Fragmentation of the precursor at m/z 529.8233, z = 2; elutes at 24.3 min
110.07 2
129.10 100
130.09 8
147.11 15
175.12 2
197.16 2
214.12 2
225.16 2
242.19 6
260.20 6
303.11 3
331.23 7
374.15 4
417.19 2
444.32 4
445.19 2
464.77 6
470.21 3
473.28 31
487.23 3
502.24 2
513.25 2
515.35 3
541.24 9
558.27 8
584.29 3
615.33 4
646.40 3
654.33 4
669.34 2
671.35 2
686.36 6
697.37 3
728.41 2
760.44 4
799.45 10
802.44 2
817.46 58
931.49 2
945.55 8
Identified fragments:
y(1) +K: 147.11
y(2) +I: 260.20
y(3) +A: 331.23
y(4) +L: 444.32
y(5) +A: 515.35
y(6) +M: 646.40
y(7) +N: 760.44
y(8) +G: 817.46
y(9) +K: 945.55
y(9) 2+: 473.28
b(2) +IK: 242.19
b(6): 615.33
b(7) +L: 728.41
b(8) +A: 799.45
y(1)-H2O: 129.10
y(1)-NH3: 130.09
y(9)-NH3 2+: 464.77
b(2)-NH3: 225.16
GNM internal: 303.11
GNMA internal: 374.15
What it could be:
1) IKGNMALAIK (very strong)
Modifications: none
Mass error: +0.2 ppm
Intensity explained: 82%
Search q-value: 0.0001
From protein: Hydroxysteroid dehydrogenase-like protein 2 (HSDL2, Q6YN16)
Residues: 397-406
Protein's organism: Homo sapiens
Observed mass: 1057.632 Da

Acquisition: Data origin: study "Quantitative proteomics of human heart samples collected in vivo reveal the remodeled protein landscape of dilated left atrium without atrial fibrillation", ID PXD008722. The sample originates from Homo sapiens. Recorded for this sample: material: right atrium biopsy; clinical group: mitral valve regurgitation; fraction: 2. Proteins were subjected to digestion with trypsin. For these measurements the instrument was Q Exactive and fragmentation was done by HCD.